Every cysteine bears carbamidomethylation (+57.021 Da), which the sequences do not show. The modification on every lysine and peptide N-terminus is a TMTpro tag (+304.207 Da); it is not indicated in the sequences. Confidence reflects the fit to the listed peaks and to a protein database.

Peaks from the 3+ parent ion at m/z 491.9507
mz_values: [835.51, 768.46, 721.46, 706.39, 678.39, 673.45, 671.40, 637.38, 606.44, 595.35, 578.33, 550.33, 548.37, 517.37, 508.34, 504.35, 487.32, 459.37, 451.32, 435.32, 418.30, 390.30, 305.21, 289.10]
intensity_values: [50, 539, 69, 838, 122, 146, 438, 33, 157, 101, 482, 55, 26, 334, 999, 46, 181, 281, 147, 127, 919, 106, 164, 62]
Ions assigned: 451.32 y1 +K | 508.34 y2 +G | 671.40 y3 +Y | 768.46 y4 +P | 418.30 b1 +L | 578.33 b2 +C | 706.39 b3 +Q | 390.30 a1 | 550.33 a2 | 678.39 a3 | 289.10 internal CQ | 305.21 cleaved tag
Likeliest peptide: LCQPYGK
Probability correct: 99%
Mods: only the fixed ones
Bond coverage: 6 of 6
Precursor neutral mass: 1472.830 Da
Residues whose order the peaks leave open: none

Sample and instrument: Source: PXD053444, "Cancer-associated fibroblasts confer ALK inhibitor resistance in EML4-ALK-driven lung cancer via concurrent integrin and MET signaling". Sample source (organism): Homo sapiens. Sample details: run type: fraction series; extract: whole proteome (no phospho-enrichment); tmt channels: vehicle (DMSO) or ALK inhibitor (AL1), monoculture or coculture with fibroblasts, 4 replicates each; fraction: 21. Proteolysis was carried out with trypsin. Spectrometer: Q Exactive.